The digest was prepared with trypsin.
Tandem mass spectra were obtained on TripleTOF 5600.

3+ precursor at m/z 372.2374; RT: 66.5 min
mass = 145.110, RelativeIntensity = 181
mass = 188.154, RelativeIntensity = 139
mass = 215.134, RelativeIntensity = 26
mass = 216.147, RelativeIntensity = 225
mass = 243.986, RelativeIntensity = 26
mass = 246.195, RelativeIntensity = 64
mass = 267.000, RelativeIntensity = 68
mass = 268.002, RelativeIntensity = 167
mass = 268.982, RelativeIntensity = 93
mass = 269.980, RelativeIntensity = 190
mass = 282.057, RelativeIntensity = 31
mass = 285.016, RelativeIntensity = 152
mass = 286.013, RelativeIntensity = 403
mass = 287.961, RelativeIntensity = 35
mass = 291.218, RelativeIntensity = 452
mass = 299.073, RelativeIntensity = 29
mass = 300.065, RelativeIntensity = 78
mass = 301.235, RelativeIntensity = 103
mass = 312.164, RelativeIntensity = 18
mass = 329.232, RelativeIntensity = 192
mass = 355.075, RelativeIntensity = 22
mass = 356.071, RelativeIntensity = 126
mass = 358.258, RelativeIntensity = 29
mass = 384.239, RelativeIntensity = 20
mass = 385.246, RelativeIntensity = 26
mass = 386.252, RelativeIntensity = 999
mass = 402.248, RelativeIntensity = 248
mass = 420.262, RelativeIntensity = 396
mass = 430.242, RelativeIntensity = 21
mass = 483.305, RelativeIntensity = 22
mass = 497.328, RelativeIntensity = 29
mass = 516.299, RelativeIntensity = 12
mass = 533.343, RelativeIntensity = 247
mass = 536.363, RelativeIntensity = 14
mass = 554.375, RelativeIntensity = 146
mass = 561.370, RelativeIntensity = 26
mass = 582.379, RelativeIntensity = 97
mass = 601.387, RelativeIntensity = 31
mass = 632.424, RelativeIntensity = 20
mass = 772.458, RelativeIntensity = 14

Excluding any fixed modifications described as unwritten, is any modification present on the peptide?
Yes, modified as follows: an iTRAQ 4-plex tag on the N-terminus and an iTRAQ 4-plex tag on K8.

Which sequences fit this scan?
[iTRAQ4plex]-ALGPVLEK[iTRAQ4plex]
Estimated confidence: 99%

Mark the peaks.
- 145.11: tag ion
- 188.15: a1
- 216.15: b1
- 291.22: y1
- 301.24: a2
- 329.23: b2
- 358.26: a3
- 386.25: b3
- 402.25: y2-H2O
- 420.26: y2
- 483.31: b4
- 533.34: y3
- 582.38: b5

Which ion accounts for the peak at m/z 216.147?
Ion: b1. m/z: 216.147. Corresponds to the first residue (A), charge 1+.

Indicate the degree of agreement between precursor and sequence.
theoretical_mz=372.2407; error=-8.7 ppm.